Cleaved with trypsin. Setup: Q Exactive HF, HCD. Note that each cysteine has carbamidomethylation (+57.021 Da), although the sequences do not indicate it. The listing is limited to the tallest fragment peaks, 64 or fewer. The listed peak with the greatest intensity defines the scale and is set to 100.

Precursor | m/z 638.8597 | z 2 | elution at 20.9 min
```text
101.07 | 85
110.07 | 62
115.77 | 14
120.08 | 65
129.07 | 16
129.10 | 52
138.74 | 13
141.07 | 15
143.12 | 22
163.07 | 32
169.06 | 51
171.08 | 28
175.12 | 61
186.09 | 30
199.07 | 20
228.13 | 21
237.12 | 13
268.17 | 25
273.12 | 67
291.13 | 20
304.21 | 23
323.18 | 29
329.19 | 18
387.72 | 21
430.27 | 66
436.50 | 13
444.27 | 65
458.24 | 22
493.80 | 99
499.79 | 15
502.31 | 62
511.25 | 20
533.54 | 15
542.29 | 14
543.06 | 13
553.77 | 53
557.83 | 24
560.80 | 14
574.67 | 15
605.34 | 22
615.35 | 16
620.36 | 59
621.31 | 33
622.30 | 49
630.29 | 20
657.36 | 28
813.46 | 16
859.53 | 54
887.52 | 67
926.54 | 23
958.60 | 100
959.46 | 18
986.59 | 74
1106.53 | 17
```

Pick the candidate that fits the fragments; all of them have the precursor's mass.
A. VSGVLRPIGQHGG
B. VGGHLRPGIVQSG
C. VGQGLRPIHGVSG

It's B: VGGHLRPGIVQSG. In terms of matched b and y ions, the counts are 0 for A, 12 for B and 3 for C.

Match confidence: high
Fragment assignments:
101.07  immonium Q
110.07  immonium H
129.10  a2
163.07  y2
268.17  PGI internal
273.12  y3-H2O
291.13  y3
387.72  b8^2
444.27  b9^2
493.80  b10^2
542.29  y6-H2O
557.83  b11^2
620.36  b6
657.36  y7
813.46  y8
859.53  a9
887.52  b9
926.54  y9
958.60  a10
986.59  b10